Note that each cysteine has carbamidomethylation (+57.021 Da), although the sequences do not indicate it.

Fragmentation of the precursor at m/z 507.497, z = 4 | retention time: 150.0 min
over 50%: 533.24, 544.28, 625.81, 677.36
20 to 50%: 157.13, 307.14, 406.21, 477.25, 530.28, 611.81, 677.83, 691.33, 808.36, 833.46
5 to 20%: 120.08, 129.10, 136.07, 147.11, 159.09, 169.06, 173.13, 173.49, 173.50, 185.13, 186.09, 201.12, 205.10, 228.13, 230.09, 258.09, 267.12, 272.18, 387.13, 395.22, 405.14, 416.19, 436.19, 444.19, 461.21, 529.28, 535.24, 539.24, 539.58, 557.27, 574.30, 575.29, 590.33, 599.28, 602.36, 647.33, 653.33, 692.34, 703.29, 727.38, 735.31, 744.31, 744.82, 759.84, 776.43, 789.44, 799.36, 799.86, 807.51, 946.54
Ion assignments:
147.11 y1
436.19 y3
533.24 y4
267.12 y4²⁺
703.29 y11²⁺
759.84 y12²⁺
808.36 y13²⁺
185.13 b2
129.10 y1-H2O
799.36 y13-H2O²⁺
157.13 a2
228.13 int GAV
387.13 int PCE
136.07 imm(Y)
799.86 y13-H2O²⁺ iso1
Call: AIGAVPLIQGEYMIPCEK and a calcium ion in place of two protons (+37.947 Da), position not fixed by the fragments (40%); else another sequence or form (60%)

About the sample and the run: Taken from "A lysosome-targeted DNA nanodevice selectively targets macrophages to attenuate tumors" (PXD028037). The sample is from Mus musculus. Peptides were produced with trypsin as the protease. Note that the data were acquired on Orbitrap Fusion Lumos with HCD fragmentation.